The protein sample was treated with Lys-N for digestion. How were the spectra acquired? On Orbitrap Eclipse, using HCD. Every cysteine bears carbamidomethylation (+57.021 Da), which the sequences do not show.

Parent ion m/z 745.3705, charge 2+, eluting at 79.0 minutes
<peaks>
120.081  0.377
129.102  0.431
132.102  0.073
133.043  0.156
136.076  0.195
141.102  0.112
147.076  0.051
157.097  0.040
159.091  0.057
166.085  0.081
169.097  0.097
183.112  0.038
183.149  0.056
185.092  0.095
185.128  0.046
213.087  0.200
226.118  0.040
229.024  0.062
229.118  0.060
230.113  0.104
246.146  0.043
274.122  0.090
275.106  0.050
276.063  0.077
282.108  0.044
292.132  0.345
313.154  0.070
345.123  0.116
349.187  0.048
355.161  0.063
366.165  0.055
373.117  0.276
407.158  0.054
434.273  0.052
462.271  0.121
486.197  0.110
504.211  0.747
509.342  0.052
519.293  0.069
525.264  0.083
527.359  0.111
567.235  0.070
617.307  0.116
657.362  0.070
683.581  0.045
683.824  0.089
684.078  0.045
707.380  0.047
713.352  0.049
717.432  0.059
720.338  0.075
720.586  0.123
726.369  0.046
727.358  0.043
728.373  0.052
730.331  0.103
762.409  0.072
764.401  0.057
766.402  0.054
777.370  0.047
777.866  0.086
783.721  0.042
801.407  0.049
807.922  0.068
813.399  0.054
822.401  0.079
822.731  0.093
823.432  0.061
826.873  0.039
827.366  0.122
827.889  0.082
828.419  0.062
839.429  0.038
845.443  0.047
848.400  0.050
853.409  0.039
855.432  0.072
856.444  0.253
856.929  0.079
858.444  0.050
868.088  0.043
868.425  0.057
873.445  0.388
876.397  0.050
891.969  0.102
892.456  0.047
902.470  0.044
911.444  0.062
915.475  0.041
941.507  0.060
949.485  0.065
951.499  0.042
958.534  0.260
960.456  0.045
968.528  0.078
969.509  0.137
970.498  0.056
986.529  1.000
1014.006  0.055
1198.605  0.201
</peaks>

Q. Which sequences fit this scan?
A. KGYLGPEQLPDCL - 0.99

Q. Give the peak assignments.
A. y1 = 132.102 | C(cam) immonium = 133.043 | Y immonium = 136.076 | b2-NH3 = 169.097 | y2-H2O = 274.122 | y2 = 292.132 | b3 = 349.187 | int PEQ = 355.161 | int PDC = 373.117 | y3 = 407.158 | a4 = 434.273 | b4 = 462.271 | y4-H2O = 486.197 | y4 = 504.211 | b5 = 519.293 | b8-H2O = 855.432 | b8 = 873.445 | a9 = 958.534 | b9-NH3 = 969.509 | b9 = 986.529 | b11 = 1198.605

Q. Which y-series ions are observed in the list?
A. y1, y2, y3 and y4.

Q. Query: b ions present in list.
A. b3, b4, b5, b8, b9 and b11.

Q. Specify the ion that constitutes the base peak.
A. m/z 986.529: b9, the first 9 residues (KGYLGPEQL), charge 1+.